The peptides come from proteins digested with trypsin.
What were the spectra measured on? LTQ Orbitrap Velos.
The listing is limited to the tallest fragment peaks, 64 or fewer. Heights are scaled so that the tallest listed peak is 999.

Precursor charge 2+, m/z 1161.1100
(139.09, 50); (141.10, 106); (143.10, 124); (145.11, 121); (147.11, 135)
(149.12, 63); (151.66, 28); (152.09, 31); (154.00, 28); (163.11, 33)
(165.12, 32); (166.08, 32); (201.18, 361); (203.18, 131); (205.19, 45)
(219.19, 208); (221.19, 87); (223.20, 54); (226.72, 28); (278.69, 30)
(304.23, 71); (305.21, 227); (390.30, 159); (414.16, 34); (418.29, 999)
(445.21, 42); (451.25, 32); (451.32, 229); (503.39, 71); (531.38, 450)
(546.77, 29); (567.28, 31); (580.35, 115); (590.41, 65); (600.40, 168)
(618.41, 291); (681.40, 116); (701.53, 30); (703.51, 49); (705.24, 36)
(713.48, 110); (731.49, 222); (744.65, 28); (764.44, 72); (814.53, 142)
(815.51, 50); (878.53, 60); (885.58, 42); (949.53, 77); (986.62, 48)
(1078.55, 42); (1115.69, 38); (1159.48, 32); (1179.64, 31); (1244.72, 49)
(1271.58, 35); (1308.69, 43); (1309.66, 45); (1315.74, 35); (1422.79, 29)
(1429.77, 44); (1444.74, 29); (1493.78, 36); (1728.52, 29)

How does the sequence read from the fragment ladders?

Neutral mass 2320.205 Da (precursor m/z 1161.1100, 2+).

y series, C-terminal residue first, counted from water plus a proton (19.018):
y1 451.32: +432.30 = K(+304.21)
y2 580.35: +129.03 = E
y3 681.40: +101.05 = T
y? 1271.58: +590.18 = a stretch that the mass alone does not identify
Remaining mass between the last y ion and MH+: 1049.63 = a stretch that the mass alone does not identify

Starting from a proton (1.007), the b series reads from the N-terminus:
b1 418.29: +417.28 = L/I with the terminal +304.21
b2 531.38: +113.09 = L/I
b3 618.41: +87.03 = S
b4 731.49: +113.08 = L/I
b5 878.53: +147.04 = M(+15.99)
b? 1179.64: +301.11 = tentatively D + W, order unknown
b? 1308.69: +129.05 = E
b? 1493.78: +185.09 = tentatively A + N, or G + Q, order unknown

b 878.53 plus y 1271.58 differs from the neutral mass plus two protons by 172.11 = a stretch that the mass alone does not identify
b 1179.64 plus y 1271.58 differs from the neutral mass plus two protons by 129.00 = E
b 1493.78 plus y 681.40 differs from the neutral mass plus two protons by 147.04 = M(+15.99)

So far the sequence reads [iTRAQ8plex]-LLSLM[Oxidation]<gap 172.11>EE<gap 185.09>M[Oxidation]TEK[iTRAQ8plex], with masses in place of the unread parts. Leu and Ile weigh the same, so both are written L.

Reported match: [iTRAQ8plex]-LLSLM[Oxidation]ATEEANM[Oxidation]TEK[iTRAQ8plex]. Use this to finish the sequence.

172.11 = AT (calculated 172.085)
185.09 = AN (calculated 185.080)
Its calculated mass is 2320.212 Da, and the precursor gives 2320.205.

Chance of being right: 0.99
Ion assignments: y_1 = 451.32 | y_2 = 580.35 | y_3 = 681.40 | y_8 = 1271.58 | b_1 = 418.29 | b_2 = 531.38 | b_3 = 618.41 | b_4 = 731.49 | b_5 = 878.53 | b_8 = 1179.64 | b_9 = 1308.69 | b_11 = 1493.78 | y_4-CH4SO = 764.44 | b_3-H2O = 600.40 | b_4-H2O = 713.48 | b_5-CH4SO = 814.53 | b_7-CH4SO = 986.62 | b_10-CH4SO = 1315.74 | b_11-CH4SO = 1429.77 | a_1 = 390.30 | a_2 = 503.39 | a_3 = 590.41 | tag ion = 305.21